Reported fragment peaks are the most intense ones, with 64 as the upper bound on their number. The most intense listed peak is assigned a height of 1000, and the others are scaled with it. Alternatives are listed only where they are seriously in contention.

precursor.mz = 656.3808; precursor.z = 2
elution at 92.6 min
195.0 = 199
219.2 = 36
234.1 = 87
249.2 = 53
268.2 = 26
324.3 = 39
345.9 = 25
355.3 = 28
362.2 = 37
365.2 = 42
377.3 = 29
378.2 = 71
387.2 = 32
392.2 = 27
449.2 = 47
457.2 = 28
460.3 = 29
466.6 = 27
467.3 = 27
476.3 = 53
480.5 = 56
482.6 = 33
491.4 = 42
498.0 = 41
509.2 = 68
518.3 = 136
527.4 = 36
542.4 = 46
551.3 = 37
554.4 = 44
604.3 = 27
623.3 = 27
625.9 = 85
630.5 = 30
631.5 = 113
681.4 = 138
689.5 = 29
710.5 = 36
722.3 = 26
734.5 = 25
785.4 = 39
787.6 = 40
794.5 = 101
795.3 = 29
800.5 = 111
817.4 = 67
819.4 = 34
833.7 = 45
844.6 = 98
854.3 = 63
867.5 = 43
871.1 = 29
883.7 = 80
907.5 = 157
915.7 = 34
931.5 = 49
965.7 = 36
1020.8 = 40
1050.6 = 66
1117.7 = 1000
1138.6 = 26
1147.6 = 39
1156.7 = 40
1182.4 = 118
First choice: GHPLLIYNVASK (prob. 99%)
Mods: none; Molecular formula: C61H98N16O16; Calculated mass: 1310.7347 Da; Cleavages seen: 4 of 11; Observed mass: 1310.747 Da
Ion assignments: 234.1 = y2, 681.4 = y6, 907.5 = y8, 1117.7 = y10, 195.0 = b2, 631.5 = b6, 377.3 = a4, 518.3 = y5 or b5, 794.5 = b7 or y7

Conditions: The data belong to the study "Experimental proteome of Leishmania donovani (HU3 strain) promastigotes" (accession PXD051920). Derived from Leishmania donovani. Recorded for this sample: strain: HU3; material: promastigote cells; time: mid-logarithmic growth phase; medium: RPMI with 10% fetal bovine serum and hemin. The digest was prepared with trypsin. Spectra from LTQ Orbitrap Velos. Fragment m/z values are accurate only to about 0.5.